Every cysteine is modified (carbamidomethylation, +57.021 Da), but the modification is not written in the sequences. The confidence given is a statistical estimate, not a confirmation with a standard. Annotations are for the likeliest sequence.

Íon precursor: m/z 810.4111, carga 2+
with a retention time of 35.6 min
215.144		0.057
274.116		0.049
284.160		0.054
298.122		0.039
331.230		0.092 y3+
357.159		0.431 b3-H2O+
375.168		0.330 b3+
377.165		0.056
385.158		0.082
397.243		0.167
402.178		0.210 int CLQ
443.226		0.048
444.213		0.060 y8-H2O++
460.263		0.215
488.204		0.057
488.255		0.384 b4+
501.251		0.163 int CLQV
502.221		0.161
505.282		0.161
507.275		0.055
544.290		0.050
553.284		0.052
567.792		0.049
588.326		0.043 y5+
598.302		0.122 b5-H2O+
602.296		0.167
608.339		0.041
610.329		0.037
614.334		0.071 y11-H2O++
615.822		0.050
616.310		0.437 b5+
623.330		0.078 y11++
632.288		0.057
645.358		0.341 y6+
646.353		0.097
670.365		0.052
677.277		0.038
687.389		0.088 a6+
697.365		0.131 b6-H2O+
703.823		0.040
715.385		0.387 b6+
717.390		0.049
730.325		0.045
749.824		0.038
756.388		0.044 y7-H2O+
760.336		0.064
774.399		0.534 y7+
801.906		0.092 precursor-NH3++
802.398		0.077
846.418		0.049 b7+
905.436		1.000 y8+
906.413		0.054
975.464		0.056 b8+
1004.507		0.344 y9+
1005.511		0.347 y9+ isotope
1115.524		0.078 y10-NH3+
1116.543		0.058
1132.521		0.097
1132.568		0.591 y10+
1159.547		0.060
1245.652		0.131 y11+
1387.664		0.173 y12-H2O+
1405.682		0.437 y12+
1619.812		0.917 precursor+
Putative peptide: LTCLQVMEGQEIAK 99%
Mods: only the fixed ones
Molecular formula: C68H118N18O23S2
Monoisotopic mass: 1618.8059 Da
Error: +1.1 ppm
Explained intensity: 77%
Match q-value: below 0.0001
From protein: 23S rRNA Gm2251 methyltransferase (CCNA_01297, A0A0H3C674)
Position in protein: 79-92
Order not shown by the fragments: L1-T2, Q10-E11, I12-K14

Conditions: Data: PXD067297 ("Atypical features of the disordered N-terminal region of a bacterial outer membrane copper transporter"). This sample is of Caulobacter vibrioides NA1000 origin. Proteins were subjected to digestion with trypsin. Acquired on timsTOF Pro.